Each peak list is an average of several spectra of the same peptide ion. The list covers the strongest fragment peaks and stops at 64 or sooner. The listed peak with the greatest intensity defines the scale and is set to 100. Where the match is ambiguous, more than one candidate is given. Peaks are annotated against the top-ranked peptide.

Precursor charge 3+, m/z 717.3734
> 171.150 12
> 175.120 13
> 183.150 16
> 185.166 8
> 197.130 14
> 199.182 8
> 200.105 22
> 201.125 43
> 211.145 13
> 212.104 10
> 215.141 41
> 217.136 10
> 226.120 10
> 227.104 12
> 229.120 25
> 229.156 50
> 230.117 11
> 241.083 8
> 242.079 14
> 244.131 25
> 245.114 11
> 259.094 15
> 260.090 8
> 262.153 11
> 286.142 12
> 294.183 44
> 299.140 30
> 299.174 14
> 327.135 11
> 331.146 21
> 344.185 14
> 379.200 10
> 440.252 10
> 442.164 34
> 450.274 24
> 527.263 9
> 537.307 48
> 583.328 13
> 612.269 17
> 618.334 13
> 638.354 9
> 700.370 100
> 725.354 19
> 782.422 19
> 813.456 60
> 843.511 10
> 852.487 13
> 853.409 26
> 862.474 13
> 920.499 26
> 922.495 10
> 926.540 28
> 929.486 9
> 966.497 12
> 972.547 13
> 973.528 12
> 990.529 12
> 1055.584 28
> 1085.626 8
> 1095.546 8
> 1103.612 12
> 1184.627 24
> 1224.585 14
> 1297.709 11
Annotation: {"y2": 294.18, "y3(2+)": 197.13, "y4": 450.27, "y5": 537.31, "y6": 700.37, "y7": 813.46, "y8": 926.54, "y9": 1055.58, "y10": 1184.63, "y11": 1297.71, "b2": 327.14, "b3": 442.16, "b5": 612.27, "b6": 725.35, "b7": 853.41, "b8": 966.50, "b9": 1095.55, "b10": 1224.59, "a2": 299.14, "int DI-CO": 201.13, "int SGV-H2O": 226.12, "int DI": 229.12, "int EE-H2O": 241.08, "int SGV": 244.13, "int EE": 259.09, "int DIG": 286.14, "int GLQ": 299.17}
Candidates, best first: {"YYDIGLQIEELLYSGVFK": "99%"}
Mods: none; Monoisotopic mass: 2149.0983 Da

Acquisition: Sample: Escherichia coli. The experiment used HCD for fragmentation.